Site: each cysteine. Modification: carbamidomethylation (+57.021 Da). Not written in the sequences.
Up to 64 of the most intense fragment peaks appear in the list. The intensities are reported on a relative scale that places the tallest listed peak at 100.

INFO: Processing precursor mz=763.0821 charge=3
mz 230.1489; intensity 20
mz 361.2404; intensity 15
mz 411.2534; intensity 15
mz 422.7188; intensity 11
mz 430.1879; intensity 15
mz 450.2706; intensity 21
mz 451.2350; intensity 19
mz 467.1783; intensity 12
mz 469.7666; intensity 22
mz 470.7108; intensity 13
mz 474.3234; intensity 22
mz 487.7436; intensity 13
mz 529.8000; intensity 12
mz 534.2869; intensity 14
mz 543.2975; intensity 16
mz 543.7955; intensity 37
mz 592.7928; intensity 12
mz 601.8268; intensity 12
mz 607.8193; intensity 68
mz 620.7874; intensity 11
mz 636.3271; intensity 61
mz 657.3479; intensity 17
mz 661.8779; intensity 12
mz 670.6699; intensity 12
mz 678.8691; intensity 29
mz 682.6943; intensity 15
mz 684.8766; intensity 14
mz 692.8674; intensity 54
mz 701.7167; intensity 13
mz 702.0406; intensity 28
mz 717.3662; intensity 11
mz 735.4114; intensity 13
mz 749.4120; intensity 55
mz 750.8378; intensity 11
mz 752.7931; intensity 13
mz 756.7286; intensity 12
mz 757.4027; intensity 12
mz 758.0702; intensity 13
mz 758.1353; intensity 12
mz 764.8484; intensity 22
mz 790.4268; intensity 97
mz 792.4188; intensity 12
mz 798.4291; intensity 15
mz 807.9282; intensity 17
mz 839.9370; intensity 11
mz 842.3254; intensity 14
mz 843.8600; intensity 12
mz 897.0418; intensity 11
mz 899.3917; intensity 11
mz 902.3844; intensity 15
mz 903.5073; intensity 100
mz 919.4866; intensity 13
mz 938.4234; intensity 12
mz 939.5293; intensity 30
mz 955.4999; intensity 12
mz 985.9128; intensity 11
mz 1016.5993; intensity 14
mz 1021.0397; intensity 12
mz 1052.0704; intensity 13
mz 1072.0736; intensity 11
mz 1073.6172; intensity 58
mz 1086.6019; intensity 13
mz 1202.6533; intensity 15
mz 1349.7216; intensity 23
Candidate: AIHKPFPFFEGLLDNSIITK
Est. probability: 0.99
Could also be: nothing close
Mods: none | Backbone bonds with an ion: 10 of 19 | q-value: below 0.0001 | Protein match: Sp110 nuclear body protein (SP110, Q9HB58) | Position in protein: 26-45 | Observed mass: 2286.224 Da | Order taken from the database: A1-I2, H3-K4, P5-F8, D14-S16, I18-K20
Labelled peaks:
230.15 → y2-18
361.24 → y3
430.19 → LDNS internal
469.77 → b8^2
474.32 → y4
534.29 → b9-18^2
543.30 → b9^2
601.83 → y11^2
607.82 → b10^2
636.33 → b11^2
692.87 → b12^2
749.41 → b13^2
757.40 → p-17^3
790.43 → y7
903.51 → y8
919.49 → y16^2
955.50 → b17-17^2
1016.60 → y9
1052.07 → y18^2
1073.62 → y10
1202.65 → y11
1349.72 → y12

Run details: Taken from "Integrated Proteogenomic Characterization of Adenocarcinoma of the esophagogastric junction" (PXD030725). Species: Homo sapiens. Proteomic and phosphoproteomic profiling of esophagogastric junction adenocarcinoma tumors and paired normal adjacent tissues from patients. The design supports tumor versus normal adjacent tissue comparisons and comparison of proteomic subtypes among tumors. Recorded for this sample: material: esophagogastric junction tissue. Cleavage enzyme: trypsin. These spectra were measured on autoflex.